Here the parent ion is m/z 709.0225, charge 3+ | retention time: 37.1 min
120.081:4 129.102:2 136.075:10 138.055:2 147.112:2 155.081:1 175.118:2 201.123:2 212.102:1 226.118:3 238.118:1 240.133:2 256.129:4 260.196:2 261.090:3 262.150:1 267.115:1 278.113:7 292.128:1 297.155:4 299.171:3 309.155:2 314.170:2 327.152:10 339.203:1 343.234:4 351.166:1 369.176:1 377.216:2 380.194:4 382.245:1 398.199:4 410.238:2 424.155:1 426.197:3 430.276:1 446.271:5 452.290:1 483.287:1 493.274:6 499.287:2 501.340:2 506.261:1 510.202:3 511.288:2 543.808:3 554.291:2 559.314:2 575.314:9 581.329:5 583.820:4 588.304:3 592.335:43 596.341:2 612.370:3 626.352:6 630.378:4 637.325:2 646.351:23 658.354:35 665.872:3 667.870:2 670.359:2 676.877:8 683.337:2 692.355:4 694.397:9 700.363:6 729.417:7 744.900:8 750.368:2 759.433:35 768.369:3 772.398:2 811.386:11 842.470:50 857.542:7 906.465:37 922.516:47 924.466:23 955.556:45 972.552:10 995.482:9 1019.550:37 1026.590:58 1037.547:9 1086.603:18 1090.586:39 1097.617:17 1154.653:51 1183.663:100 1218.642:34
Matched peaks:
147.11 → y1
260.20 → y2
501.34 → y4
630.38 → y5
857.54 → y7
1086.60 → y9
543.81 → y9^2
1183.66 → y10
592.34 → y10^2
665.87 → y11^2
744.90 → y13^2
924.47 → y16^2
278.11 → b3
129.10 → y1-H2O
612.37 → y5-H2O
583.82 → y10-NH3^2
424.16 → int(YME)
426.20 → int(PNDV)
499.29 → int(KEQI)
554.29 → int(PNDVK)
683.34 → int(PNDVKE)
120.08 → immonium F
136.08 → immonium Y
Best hit: GGYMEVTGFPNDVKEQIIK (99%)
Mods: none | Theoretical neutral mass: 2124.0561 Da | Share of listed intensity explained: 26% | Backbone bonds with an ion: 10 of 18 | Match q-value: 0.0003
Likely also present: TPGAALM[Oxidation]LAELASR (2+), giving y1 175.12, b3 256.13, y2 262.15, b5 398.20, y4 446.27, b6 511.29, y5 575.31, y6 646.35, y7 759.43, y8 906.47, y9 1019.55, y10 1090.59, y12 1218.64

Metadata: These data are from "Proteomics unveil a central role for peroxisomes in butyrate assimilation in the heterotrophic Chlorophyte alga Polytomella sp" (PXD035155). Organism: Polytomella sp. SAG 198.80. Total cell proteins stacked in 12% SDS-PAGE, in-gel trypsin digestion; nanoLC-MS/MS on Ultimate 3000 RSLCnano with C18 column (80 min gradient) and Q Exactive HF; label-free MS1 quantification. The sample was digested using trypsin. The instrument was Q Exactive HF.